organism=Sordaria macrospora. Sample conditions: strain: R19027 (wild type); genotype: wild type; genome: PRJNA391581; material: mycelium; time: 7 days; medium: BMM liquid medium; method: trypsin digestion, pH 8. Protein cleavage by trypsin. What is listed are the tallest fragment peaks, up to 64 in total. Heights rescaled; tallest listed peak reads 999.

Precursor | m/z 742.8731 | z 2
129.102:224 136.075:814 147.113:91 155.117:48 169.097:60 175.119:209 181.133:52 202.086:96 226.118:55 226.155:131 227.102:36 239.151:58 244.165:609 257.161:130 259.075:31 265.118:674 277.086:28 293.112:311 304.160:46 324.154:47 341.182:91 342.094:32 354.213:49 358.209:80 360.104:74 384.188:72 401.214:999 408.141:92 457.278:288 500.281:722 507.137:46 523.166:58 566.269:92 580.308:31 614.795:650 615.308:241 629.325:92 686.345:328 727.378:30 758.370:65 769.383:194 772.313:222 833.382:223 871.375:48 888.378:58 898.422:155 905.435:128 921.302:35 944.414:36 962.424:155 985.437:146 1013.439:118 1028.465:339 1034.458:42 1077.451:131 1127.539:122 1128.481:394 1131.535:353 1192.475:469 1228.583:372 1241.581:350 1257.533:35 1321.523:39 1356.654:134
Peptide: KGAPPEFEGDVNPK [99%]
Modified residues: none
Formula: C66H101N17O22
Residues whose order the peaks leave open: G2-A3, P5-E6, G9-D10
Peak assignments: [(129.102, "y1-H2O"), (147.113, "y1"), (169.097, "b2-NH3"), (226.118, "internal-GAP"), (226.155, "y2-H2O"), (239.151, "b3-H2O"), (244.165, "y2"), (257.161, "b3"), (324.154, "internal-PPE"), (341.182, "y3-NH3"), (354.213, "b4"), (358.209, "y3"), (457.278, "y4"), (566.269, "y10²⁺"), (580.308, "b6"), (614.795, "y11²⁺"), (629.325, "y6"), (727.378, "b7"), (758.370, "y7"), (905.435, "y8"), (1028.465, "b10"), (1127.539, "b11"), (1131.535, "y10"), (1228.583, "y11"), (1241.581, "b12"), (1356.654, "y13")]
Probable co-eluting peptide: YEDDEM[Oxidation]ADVPER (2+, m/z 742.80): y1 175.119, b2 293.112, y2 304.160, y3 401.214, b3 408.141, y4 500.281, b4 523.166, y5 615.308, y6 686.345, y7 833.382, y8 962.424, y9 1077.451, y10 1192.475, y11 1321.523